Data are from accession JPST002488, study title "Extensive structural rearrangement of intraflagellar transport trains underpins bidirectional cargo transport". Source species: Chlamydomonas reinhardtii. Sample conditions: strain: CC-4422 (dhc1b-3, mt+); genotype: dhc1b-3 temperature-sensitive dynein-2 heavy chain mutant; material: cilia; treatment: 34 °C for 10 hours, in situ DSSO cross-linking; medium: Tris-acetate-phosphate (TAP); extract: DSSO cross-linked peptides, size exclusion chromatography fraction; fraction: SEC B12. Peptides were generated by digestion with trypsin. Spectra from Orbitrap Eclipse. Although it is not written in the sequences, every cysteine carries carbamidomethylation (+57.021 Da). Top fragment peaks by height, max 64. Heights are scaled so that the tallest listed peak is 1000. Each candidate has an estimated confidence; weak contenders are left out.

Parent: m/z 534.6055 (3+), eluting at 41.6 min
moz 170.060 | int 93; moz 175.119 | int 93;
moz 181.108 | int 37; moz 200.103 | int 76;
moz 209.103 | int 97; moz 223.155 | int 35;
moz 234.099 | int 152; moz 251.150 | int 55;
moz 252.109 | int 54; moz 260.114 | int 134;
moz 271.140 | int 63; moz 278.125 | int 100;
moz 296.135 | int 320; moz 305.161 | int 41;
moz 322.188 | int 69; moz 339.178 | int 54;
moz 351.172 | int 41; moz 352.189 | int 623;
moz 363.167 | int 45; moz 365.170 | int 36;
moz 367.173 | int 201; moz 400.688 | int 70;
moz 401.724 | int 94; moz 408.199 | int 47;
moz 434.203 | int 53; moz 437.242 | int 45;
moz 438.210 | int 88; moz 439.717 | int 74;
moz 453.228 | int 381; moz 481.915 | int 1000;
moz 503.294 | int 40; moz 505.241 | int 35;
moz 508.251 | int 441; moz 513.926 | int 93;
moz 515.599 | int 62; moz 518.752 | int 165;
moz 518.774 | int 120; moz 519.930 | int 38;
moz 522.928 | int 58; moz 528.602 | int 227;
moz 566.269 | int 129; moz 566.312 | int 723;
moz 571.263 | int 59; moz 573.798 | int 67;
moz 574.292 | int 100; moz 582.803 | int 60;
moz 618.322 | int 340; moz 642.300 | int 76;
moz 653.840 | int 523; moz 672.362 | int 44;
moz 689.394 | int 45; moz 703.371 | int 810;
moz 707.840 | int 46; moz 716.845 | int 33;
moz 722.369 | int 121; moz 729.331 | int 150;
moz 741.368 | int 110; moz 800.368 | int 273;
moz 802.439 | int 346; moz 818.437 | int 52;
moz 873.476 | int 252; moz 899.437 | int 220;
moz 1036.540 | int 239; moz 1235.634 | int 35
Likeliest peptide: GTHAAQYAVHLMFR [very high]
Modifications: none | Chemical formula: C72H108N22O18S | Monoisotopic mass: 1600.7933 Da | Precursor error: +0.9 ppm | Intensity explained: 83% | Bonds covered: 13 of 13 | Source protein: glutathione-disulfide reductase (CHLRE_06g262100v5, A0A2K3DMT3) | Residues: 212-225 | Protein's organism: Chlamydomonas reinhardtii | Measured neutral mass: 1600.795 Da
Fragment ions:
y1 175.12
internal HA-CO 181.11
internal AQ 200.10
internal HA 209.10
internal HL-CO 223.16
internal HL 251.15
internal AAQ 271.14
b3-H2O 278.13
b3 296.14
y2-NH3 305.16
y2 322.19
a4 339.18
y5^2+ 352.19
internal AQY 363.17
b7^2+ 365.17
b4 367.17
b8^2+ 400.69
y6^2+ 401.72
internal HAAQ 408.20
internal AAQY 434.20
y7^2+ 437.24
b5 438.21
y3 453.23
y12^3+ 481.92
y13^3+ 515.60
b10^2+ 518.75
y8^2+ 518.77
parent-H2O^3+ 528.60
b6 566.27
y4 566.31
y9-NH3^2+ 574.29
y9^2+ 582.80
y10^2+ 618.32
y11^2+ 653.84
y5 703.37
y12^2+ 722.37
b7 729.33
b8 800.37
y6 802.44
y7 873.48
b9 899.44
y8 1036.54
y10 1235.63